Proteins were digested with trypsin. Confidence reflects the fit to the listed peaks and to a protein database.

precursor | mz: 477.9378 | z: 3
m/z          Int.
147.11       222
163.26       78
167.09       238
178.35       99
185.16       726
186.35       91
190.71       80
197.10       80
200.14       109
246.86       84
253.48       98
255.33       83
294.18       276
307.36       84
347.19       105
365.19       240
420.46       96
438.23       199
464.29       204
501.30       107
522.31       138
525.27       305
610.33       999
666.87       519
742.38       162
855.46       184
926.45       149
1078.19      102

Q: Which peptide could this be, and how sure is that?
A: VIGLH(+57.02)LYDGLFK (high)

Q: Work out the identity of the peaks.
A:
m/z 147.11: y1+
m/z 185.16: a2+
m/z 294.18: y2+
m/z 365.19: internal-GLH(+57.02)
m/z 464.29: y4+
m/z 525.27: y8++
m/z 610.33: y10++
m/z 666.87: y11++
m/z 742.38: y6+
m/z 855.46: y7+

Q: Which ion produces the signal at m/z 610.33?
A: The peak at m/z 610.33 is the ion y10++, which here means the last 10 residues (GLHLYDGLFK), charge 2+.

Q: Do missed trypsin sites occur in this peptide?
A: Count: 0.